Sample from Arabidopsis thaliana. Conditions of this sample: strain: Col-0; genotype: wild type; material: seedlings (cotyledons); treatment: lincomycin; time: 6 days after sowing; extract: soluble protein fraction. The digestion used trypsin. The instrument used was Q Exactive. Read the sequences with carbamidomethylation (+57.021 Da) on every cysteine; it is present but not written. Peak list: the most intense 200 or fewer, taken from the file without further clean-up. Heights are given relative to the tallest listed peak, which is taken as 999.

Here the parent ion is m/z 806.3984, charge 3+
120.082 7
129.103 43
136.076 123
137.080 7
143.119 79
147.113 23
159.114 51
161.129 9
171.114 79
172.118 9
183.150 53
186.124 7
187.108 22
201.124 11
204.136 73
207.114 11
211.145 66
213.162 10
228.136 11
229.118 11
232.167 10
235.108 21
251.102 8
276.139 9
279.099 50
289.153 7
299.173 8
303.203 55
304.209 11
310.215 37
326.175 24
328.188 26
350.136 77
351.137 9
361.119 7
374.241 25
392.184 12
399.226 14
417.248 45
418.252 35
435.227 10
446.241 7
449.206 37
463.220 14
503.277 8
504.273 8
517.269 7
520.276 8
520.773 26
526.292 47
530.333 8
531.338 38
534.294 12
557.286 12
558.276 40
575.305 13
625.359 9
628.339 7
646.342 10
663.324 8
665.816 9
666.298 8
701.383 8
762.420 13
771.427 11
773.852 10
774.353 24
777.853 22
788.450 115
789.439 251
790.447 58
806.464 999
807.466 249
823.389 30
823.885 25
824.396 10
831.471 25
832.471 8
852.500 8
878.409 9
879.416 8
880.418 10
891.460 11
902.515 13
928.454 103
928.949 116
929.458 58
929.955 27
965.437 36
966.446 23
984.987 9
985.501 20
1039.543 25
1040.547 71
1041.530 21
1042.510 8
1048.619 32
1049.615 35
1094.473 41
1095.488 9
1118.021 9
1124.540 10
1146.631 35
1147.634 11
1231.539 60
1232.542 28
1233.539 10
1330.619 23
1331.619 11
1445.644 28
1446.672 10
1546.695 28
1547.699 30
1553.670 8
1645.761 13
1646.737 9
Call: VAYDLPIVTDVHESSQCEAVGK 0.99
Mods: only the fixed ones | Elemental formula: C104H165N27O37S | Theoretical neutral mass: 2416.1580 Da | Error: +6.3 ppm | Explained intensity: 37% | Bonds covered: 18 of 21 | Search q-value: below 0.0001
Assigned peaks:
y_1-H2O	129.103
immonium Y	136.076
immonium Y isotope	137.080
a_2	143.119
y_1	147.113
b_2	171.114
b_2 isotope	172.118
y_2-H2O	186.124
y_2-NH3	187.108
y_2	204.136
internal-AVG	228.136
y_3	303.203
y_3 isotope	304.209
internal-PIV	310.215
internal-DLP	326.175
internal-AYD	350.136
internal-AYD isotope	351.137
internal-CEA	361.119
y_4	374.241
internal-YDL	392.184
b_4	449.206
internal-AYDL	463.220
y_5	503.277
internal-PIVTD	526.292
internal-PIVTDV	625.359
y_6	663.324
y_12^2	665.816
y_14^2	773.852
y_7-NH3	774.353
y_15^2	823.389
y_15^2 isotope	823.885
y_8	878.409
y_8 isotope	879.416
y_17^2	928.454
y_17^2 isotope	928.949
y_17^2 2nd isotope	929.458
y_17^2 3rd isotope	929.955
y_9	965.437
y_9 isotope	966.446
y_18^2	984.987
y_19^2	1042.510
y_10	1094.473
y_11	1231.539
y_11 isotope	1232.542
y_11 2nd isotope	1233.539
y_12	1330.619
y_12 isotope	1331.619
y_13	1445.644
y_14	1546.695
y_14 isotope	1547.699
y_15	1645.761